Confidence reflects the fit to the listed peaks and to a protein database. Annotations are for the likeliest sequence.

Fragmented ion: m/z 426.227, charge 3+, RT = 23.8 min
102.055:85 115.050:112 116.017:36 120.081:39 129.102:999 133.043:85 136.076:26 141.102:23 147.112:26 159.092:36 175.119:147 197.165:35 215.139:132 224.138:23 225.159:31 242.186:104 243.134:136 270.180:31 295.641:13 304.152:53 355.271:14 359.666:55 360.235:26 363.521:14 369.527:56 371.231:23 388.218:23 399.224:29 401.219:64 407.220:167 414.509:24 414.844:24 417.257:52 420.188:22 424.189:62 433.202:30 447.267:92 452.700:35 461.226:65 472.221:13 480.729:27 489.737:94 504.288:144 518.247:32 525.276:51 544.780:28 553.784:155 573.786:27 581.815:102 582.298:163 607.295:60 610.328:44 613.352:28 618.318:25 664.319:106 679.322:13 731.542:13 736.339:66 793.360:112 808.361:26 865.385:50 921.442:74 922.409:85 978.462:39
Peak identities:
175.119,y1 +R
417.257,y2 +K(+114.04)
504.288,y3 +S
664.319,y4 +C(+57.02)
793.360,y5 +E
922.409,y6 +E
518.247,y7++ +L
582.298,y8++ +K
242.186,b2 +LK
355.271,b3 +L
613.352,b5 +EE
452.700,y6-H2O++
573.786,y8-NH3++
225.159,b2-NH3
371.231,internal-KLE
102.055,imm. E
133.043,imm. C(cam)
Likeliest peptide: LKLEEC(+57.02)SK(+114.04)R, probability 99%
Modifications: carbamidomethylation on C6 and a diglycine remnant of ubiquitin on K8
Chemical formula: C52H93N17O18S
Share of listed intensity explained: 28%
Backbone bonds with an ion: 8 of 8
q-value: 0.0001
Protein's organism: Mus musculus
Observed mass: 1275.659 Da
Residues the ladder does not order: none

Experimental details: The specimen is from Mus musculus. Experimental condition: material: macrophages; treatment: vehicle (PBS); extract: K-ε-GG ubiquitin remnant peptide enrichment. Proteins were digested with trypsin. Instrument: Q Exactive (fragmentation by HCD).